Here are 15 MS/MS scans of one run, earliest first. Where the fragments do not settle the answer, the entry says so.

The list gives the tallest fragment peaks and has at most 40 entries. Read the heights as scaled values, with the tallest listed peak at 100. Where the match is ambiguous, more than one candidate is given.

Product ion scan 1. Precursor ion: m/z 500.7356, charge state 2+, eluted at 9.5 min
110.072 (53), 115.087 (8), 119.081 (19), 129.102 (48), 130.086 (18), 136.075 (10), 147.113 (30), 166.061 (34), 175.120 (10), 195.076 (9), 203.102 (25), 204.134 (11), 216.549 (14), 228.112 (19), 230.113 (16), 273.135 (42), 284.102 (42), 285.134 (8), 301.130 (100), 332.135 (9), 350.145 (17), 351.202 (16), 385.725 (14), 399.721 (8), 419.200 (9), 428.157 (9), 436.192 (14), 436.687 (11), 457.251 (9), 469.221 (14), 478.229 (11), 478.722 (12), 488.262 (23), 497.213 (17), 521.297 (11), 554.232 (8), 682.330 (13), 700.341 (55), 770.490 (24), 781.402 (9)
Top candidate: YHPDHFGK [good]
Mods: none
Mass error: +0.4 ppm
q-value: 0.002
Order not shown by the fragments: P3-D4
Ions assigned: 301.13 (b2), 700.34 (y6), 110.07 (imm. H), 129.10 (y1-H2O), 273.14 (a2), 147.11 (y1), 488.26 (y4), 130.09 (y1-NH3), 497.21 (PDHF internal), 350.15 (HPD internal), 351.20 (y3), 682.33 (y6-H2O), 204.13 (y2), 136.08 (imm. Y), 419.20 (y7^2+), 554.23 (PDHFG internal), 285.13 (HF internal)

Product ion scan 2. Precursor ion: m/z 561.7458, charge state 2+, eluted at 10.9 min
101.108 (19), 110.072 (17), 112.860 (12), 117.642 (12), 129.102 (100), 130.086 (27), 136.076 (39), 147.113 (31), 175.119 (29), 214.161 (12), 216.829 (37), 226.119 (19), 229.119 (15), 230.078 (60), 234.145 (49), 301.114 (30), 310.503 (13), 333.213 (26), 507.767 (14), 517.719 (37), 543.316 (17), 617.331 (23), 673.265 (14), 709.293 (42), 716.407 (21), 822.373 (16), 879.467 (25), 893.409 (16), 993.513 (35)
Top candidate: DNALSTEGC(+57.02)R [fair]
Ions assigned: 230.08 (b2), 709.29 (y6), 301.11 (b3), 175.12 (y1), 822.37 (y7), 893.41 (y8)

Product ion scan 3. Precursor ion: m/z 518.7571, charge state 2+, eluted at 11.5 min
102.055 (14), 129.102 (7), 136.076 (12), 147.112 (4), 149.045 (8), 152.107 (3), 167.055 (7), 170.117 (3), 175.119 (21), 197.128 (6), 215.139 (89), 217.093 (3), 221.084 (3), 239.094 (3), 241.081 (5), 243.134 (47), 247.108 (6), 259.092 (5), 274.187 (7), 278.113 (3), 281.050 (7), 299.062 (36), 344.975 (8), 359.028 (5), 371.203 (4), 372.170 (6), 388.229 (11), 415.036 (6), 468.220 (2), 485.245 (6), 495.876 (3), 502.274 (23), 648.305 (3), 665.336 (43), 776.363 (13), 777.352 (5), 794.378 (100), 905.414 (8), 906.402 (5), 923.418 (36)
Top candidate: LEEYNNVR [firm]
Mods: none
Mass error: +1.1 ppm
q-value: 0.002
Order not shown by the fragments: none
Ions assigned: 794.38 (y6), 215.14 (a2), 243.13 (b2), 665.34 (y5), 923.42 (y7), 502.27 (y4), 175.12 (y1), 102.06 (imm. E), 776.36 (y6-H2O), 136.08 (imm. Y), 388.23 (y3), 905.41 (y7-H2O), 274.19 (y2), 485.25 (y4-NH3), 259.09 (EE internal), 906.40 (y7-NH3), 777.35 (y6-NH3), 241.08 (EE-H2O internal), 371.20 (y3-NH3), 648.31 (y5-NH3), 278.11 (YN internal)

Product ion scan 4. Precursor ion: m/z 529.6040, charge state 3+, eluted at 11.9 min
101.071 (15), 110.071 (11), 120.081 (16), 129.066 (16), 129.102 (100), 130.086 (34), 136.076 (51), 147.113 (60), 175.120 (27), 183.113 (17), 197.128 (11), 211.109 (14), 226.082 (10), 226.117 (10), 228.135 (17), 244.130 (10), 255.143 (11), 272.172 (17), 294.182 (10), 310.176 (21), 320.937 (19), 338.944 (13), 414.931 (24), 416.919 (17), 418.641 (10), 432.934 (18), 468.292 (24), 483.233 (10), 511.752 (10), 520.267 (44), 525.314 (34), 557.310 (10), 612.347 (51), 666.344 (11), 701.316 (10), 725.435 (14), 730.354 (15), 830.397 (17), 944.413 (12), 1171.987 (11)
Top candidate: QGDM(+15.99)KGTQISGPVPR [good]
Mods: oxidation on M4
Mass error: +1.2 ppm
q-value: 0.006
Order not shown by the fragments: Q1-Q8, P12-V13
Ions assigned: 612.35 (y6), 525.31 (y5), 175.12 (y1), 468.29 (y4), 272.17 (y2), 101.07 (a1), 725.44 (y7), 255.14 (y2-NH3), 294.18 (PVP internal)

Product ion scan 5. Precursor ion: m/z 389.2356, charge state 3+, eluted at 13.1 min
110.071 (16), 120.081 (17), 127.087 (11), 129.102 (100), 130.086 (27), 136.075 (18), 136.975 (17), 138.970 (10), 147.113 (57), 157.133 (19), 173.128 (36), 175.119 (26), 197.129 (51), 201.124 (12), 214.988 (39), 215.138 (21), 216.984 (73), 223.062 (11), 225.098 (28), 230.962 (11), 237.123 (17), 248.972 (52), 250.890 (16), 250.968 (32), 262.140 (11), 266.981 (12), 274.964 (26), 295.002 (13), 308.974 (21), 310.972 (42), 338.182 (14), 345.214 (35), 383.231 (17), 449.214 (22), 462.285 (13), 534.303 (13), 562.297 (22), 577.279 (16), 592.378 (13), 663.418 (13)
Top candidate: EISHLIKPTK [tentative]
Ions assigned: 129.10 (y1-H2O), 147.11 (y1), 345.21 (y3), 130.09 (y1-NH3), 562.30 (b5-H2O), 449.21 (b4-H2O), 215.14 (a2), 383.23 (p-H2O^3+), 110.07 (imm. H), 338.18 (ISH internal), 462.29 (y8^2+)

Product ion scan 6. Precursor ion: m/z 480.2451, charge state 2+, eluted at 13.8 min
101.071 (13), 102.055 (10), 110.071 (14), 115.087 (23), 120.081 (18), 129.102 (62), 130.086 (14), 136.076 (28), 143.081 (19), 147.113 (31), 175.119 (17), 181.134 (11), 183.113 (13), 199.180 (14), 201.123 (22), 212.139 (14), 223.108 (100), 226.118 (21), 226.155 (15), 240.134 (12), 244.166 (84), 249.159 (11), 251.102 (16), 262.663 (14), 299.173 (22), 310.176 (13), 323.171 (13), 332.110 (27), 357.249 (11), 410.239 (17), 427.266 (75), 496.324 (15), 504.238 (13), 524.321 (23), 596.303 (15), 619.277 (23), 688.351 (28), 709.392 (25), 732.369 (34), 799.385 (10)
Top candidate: SYLASQYK [fair]
Ions assigned: 223.11 (a2), 129.10 (y1-H2O), 147.11 (y1), 136.08 (imm. Y), 709.39 (y6), 251.10 (b2), 596.30 (y5), 130.09 (y1-NH3), 310.18 (y2), 101.07 (imm. Q)

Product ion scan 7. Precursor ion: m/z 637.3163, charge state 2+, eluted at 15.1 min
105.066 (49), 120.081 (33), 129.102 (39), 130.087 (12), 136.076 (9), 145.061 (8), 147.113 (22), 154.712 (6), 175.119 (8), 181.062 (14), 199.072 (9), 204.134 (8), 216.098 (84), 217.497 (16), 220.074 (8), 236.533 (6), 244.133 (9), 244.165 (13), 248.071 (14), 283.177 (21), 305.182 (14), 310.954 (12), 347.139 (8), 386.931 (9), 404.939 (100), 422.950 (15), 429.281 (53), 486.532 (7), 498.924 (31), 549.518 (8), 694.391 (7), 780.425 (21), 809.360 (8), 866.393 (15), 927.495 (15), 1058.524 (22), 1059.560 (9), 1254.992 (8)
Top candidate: SQMFSYTPGKK [good]
Mods: none
Mass error: +0.6 ppm
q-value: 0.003
Order not shown by the fragments: S1-Q2, S5-T7, P8-K10
Ions assigned: 216.10 (b2), 429.28 (y4), 129.10 (y1-H2O), 120.08 (imm. F), 147.11 (y1), 780.43 (y7), 283.18 (PGK internal), 927.50 (y8), 130.09 (y1-NH3), 136.08 (imm. Y), 199.07 (b2-NH3), 347.14 (b3)

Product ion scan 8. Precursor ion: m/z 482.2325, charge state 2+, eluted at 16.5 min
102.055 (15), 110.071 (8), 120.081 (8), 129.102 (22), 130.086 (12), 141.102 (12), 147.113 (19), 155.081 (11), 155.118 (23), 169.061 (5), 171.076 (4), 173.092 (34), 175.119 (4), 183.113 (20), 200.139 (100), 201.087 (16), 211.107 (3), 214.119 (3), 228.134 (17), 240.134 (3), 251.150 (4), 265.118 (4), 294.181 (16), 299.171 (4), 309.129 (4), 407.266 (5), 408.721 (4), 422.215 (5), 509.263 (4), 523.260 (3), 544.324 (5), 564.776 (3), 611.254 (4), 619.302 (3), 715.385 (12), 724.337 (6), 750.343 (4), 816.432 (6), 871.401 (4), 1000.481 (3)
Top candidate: VNMEDISR [tentative]
Ions assigned: 102.06 (imm. E), 175.12 (y1), 750.34 (y6), 619.30 (y5), 214.12 (b2)

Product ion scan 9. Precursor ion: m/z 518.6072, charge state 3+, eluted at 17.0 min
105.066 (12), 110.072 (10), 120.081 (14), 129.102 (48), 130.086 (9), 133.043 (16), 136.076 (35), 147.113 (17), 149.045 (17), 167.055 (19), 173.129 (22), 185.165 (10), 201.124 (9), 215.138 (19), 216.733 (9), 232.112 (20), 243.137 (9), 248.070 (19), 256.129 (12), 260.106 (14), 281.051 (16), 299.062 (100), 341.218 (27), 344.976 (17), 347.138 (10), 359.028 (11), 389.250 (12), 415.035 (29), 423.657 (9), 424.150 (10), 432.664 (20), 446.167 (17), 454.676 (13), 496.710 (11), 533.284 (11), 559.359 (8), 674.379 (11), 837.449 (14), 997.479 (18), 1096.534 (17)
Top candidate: EEVIEIKENEPPK [tentative]
Ions assigned: 129.10 (y1-H2O), 341.22 (y3), 147.11 (y1), 533.28 (y9-H2O^2+), 130.09 (y1-NH3)

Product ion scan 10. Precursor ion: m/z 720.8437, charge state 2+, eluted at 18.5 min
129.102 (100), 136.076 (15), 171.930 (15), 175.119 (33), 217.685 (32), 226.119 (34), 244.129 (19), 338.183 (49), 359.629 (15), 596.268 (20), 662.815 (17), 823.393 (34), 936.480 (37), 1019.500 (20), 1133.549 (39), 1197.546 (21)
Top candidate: DKNM(+15.99)LNIEEYR [good]
Mods: oxidation on M4
Mass error: +0.9 ppm
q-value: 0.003
Order not shown by the fragments: D1-K2, N3-M4, N6-I7
Ions assigned: 338.18 (y2), 936.48 (y7), 823.39 (y6), 226.12 (b2-H2O), 175.12 (y1), 1197.55 (y9), 596.27 (y4), 244.13 (b2), 136.08 (imm. Y)

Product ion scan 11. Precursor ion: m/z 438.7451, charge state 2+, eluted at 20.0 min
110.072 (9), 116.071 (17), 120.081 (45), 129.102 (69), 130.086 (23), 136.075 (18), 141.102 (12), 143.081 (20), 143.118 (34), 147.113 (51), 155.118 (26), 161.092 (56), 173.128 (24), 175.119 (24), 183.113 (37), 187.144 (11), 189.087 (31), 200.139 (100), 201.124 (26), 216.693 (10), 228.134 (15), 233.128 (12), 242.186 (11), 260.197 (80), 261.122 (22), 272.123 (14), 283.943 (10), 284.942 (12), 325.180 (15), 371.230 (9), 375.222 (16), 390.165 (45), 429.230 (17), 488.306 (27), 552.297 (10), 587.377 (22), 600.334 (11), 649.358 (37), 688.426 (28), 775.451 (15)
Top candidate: no confident match

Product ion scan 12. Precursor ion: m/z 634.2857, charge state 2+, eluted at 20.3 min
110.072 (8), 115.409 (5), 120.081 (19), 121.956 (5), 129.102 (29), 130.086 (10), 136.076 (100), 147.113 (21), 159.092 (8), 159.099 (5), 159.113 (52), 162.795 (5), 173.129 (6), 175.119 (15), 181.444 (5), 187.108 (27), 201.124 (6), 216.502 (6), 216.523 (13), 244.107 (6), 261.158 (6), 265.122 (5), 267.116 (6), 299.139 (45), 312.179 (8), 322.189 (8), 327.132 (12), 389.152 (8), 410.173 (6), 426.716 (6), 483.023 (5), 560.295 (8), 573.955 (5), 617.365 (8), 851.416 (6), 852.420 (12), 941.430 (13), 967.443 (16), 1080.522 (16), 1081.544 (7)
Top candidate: no reliable match

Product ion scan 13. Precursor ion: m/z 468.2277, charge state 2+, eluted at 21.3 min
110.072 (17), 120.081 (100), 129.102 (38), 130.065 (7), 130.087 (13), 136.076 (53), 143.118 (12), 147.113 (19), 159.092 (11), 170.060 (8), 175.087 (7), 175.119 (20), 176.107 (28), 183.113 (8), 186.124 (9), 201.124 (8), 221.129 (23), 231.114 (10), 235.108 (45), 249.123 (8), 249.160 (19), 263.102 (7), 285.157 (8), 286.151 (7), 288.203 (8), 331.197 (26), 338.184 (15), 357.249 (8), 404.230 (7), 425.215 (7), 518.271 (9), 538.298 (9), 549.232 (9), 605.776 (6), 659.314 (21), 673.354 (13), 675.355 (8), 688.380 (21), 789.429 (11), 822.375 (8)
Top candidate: DFGDGLPSK [tentative]
Ions assigned: 120.08 (imm. F), 235.11 (a2), 129.10 (y1-H2O), 331.20 (y3), 147.11 (y1), 673.35 (y7), 130.09 (y1-NH3), 263.10 (b2)

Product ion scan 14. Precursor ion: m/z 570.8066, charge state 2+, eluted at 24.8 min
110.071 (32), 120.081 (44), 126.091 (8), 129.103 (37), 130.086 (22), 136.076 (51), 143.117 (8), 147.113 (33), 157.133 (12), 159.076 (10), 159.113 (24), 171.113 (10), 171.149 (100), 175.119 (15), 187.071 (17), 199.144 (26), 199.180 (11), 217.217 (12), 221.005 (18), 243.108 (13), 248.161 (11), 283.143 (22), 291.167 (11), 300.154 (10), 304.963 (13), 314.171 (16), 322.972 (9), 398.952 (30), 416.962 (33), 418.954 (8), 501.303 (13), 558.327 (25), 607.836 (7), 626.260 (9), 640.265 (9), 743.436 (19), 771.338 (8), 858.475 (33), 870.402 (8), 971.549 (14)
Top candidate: none found

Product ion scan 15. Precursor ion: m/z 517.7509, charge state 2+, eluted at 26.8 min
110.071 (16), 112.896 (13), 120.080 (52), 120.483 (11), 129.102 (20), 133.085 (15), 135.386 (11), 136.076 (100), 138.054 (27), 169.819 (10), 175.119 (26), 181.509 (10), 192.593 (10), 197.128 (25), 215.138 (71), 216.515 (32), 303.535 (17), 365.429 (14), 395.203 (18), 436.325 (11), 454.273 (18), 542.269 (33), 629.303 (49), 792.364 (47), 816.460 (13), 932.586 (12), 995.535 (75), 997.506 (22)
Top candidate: EIYSFYGR [good]
Mods: none
Mass error: +0.3 ppm
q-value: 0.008
Order not shown by the fragments: E1-I2, Y6-G7
Ions assigned: 136.08 (imm. Y), 215.14 (a2), 120.08 (imm. F), 629.30 (y5), 792.36 (y6), 542.27 (y4), 175.12 (y1), 395.20 (y3)

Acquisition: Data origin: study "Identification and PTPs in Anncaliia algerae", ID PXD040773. Sample source (organism): Anncaliia algerae. Spores germinated 2 h at 20 °C; polar tubes sonicated and purified by centrifugation; proteins extracted (total SDS/DTT, SDS, or sequential SDS then DTT), trypsin digested; nano-LC C18, Q Exactive HF-X, data-dependent acquisition, Mascot search. The sample: material: purified polar tubes from germinated spores; extract: 2.5% SDS extract. Enzyme used for proteolysis: trypsin. Acquired with HCD fragmentation.